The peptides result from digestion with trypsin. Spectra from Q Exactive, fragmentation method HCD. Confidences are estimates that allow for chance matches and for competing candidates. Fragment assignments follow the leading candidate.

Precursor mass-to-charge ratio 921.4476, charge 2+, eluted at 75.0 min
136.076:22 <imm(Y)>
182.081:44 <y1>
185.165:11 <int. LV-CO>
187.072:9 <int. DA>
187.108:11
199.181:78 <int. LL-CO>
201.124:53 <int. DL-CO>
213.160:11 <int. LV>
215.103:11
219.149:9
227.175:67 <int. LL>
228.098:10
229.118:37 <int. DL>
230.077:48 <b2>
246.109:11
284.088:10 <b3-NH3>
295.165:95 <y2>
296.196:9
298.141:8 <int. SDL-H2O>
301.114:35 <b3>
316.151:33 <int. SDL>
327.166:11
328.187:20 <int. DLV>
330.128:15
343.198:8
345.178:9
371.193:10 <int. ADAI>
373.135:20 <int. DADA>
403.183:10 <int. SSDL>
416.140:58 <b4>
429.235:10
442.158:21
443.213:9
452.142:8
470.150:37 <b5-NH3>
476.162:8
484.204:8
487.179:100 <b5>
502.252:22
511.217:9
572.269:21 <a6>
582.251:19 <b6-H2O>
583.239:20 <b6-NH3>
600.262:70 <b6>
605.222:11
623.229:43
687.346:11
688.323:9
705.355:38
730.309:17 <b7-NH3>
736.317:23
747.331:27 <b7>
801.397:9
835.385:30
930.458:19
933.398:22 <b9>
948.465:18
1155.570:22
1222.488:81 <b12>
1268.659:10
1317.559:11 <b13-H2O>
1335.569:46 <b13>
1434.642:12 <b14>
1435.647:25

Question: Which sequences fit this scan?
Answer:
* NDADAIFGESSDLVLLY: confident

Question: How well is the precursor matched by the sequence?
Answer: The theoretical value, m/z 921.4438, yields a relative error of +4.1 ppm.